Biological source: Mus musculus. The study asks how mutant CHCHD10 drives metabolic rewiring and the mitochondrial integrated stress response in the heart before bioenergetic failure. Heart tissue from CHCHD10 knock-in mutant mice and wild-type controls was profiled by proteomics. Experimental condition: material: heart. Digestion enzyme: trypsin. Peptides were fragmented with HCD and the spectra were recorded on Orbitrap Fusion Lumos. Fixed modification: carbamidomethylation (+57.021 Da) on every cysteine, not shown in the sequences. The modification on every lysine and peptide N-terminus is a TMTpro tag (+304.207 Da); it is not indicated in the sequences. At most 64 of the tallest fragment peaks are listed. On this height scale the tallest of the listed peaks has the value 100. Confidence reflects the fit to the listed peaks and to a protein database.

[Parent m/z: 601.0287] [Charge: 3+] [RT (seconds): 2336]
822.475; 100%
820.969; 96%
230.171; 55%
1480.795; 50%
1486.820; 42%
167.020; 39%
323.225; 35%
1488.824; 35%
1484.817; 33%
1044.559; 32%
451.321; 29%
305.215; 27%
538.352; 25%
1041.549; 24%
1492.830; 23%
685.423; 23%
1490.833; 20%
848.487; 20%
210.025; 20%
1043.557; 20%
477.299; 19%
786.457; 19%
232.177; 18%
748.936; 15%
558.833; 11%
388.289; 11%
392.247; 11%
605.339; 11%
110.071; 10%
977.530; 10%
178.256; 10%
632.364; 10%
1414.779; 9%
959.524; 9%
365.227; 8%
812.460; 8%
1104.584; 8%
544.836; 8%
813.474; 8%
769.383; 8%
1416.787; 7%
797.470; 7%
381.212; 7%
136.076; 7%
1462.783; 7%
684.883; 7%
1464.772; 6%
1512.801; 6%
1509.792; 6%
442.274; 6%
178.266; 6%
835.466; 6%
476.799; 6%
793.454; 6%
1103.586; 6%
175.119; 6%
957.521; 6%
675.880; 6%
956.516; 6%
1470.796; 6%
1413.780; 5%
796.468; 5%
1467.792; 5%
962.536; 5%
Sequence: SKEYFSK (99%)
Modified residues: only the fixed ones | Backbone bonds with an ion: 6 of 6 | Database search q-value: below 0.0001 | Precursor neutral mass: 1800.064 Da | Residues the ladder does not order: none
What each peak is:
- 451.321: y1
- 305.215: tag ion
- 538.352: y2
- 685.423: y3
- 848.487: y4
- 477.299: b3^2
- 558.833: b4^2
- 392.247: b1
- 977.530: y5
- 632.364: b5^2
- 959.524: y5-H2O
- 136.076: imm(Y)
- 675.880: b6^2